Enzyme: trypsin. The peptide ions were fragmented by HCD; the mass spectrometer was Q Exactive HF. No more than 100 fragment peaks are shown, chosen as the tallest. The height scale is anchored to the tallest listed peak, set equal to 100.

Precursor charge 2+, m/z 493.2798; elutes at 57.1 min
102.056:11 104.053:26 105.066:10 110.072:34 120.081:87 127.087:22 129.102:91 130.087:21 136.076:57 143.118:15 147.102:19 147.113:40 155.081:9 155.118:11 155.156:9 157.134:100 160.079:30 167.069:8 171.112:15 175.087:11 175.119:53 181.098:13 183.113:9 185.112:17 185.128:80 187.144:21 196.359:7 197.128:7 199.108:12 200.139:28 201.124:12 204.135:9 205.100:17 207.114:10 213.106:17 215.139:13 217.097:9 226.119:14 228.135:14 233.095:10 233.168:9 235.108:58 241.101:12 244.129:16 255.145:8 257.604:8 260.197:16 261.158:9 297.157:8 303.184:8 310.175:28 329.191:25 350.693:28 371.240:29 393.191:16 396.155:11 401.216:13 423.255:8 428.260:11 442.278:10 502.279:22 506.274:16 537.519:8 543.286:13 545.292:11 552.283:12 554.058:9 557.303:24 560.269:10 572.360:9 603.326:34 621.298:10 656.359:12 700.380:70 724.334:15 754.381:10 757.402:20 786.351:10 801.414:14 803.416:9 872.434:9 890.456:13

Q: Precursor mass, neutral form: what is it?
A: By the relation M = (m/z − 1.00728) × 2, M is 984.545 Da.

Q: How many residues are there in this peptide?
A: The peptide is 9 residues long.

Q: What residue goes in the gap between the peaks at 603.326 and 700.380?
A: The spacing comes out at 97.054. That corresponds to proline (P), residue mass 97.053.

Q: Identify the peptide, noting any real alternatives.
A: ALTPTMPVR (prob. 99%)

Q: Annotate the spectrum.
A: 104.05 (immonium M), 157.13 (a2), 175.12 (y1), 185.13 (b2), 350.69 (y6^2), 371.24 (y3), 401.22 (y7^2), 502.28 (y4), 603.33 (y5), 700.38 (y6)

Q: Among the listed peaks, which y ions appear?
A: y1, y3, y4, y5, y6 and y7.